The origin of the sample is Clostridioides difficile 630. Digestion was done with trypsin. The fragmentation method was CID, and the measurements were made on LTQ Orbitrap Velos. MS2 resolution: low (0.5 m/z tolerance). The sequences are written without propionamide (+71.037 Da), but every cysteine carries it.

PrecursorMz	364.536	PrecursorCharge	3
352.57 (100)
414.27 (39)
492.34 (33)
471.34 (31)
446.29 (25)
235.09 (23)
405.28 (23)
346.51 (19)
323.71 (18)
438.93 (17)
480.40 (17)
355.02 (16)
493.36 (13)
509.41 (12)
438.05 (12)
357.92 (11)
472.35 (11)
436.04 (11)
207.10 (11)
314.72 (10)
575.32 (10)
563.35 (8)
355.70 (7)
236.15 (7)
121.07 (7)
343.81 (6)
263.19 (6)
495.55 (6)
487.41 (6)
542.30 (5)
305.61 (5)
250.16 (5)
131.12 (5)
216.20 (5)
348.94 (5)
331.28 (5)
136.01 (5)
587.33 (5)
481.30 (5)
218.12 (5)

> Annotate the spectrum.
216.20 -> b2, 218.12 -> y2, 314.72 -> b6-H2O^2+, 323.71 -> b6^2+, 331.28 -> y3, 438.05 -> b8^2+, 438.93 -> y8^2+, 446.29 -> y4, 575.32 -> y5

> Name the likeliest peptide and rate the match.
1) SKLSTEDLAK	99%

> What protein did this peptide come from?
Phosphatase (CD630_25610, Q182P9), residues 102 to 111.

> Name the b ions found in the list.
b2, b6 and b8.

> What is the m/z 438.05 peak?
Peak at m/z 438.05, assigned b8^2+: the first 8 residues (SKLSTEDL), charge 2+.

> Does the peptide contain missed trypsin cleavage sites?
Yes; the enzyme missed 1, after K2.